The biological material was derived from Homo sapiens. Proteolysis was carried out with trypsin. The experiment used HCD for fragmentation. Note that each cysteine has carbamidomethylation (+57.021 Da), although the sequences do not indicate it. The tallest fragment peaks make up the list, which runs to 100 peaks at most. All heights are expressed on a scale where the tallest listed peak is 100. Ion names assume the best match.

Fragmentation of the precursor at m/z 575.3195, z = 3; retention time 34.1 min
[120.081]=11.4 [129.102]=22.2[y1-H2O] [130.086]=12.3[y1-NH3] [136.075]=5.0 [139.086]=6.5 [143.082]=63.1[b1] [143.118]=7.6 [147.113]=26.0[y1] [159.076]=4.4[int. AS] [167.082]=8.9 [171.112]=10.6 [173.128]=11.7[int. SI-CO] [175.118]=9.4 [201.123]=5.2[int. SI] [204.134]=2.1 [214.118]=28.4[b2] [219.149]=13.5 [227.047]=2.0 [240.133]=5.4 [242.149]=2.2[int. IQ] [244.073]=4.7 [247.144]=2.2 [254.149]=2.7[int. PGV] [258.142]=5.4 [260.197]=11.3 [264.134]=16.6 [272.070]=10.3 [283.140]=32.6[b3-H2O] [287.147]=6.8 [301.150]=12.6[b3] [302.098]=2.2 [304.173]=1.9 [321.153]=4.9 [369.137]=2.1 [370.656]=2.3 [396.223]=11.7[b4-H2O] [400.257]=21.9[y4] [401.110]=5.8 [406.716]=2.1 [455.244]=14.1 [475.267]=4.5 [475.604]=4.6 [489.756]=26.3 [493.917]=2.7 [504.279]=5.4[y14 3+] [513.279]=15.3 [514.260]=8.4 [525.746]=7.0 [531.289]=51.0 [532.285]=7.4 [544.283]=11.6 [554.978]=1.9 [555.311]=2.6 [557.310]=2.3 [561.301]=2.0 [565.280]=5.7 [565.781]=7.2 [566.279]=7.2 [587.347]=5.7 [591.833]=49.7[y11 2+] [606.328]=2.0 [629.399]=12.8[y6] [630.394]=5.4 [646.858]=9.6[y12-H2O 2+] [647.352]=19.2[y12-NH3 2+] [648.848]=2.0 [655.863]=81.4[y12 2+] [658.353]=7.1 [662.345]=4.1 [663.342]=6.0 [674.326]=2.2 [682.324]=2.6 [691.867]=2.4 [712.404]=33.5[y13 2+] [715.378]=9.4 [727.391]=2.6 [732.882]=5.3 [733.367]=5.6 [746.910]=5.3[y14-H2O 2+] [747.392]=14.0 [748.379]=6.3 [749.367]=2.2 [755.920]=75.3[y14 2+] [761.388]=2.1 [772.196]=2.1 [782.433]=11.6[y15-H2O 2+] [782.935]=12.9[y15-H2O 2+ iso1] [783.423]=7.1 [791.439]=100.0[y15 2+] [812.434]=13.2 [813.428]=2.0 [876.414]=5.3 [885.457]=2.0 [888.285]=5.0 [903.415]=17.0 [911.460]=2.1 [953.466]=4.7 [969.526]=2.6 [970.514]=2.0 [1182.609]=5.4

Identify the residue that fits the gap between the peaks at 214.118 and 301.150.
For a gap of 87.032, the match is serine (S), with residue mass 87.032.

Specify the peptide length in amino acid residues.
The peptide is 16 residues long.

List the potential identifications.
[Carbamyl]-VASIQGRPQDTKPGVK
Confidence: confident
Also possible: none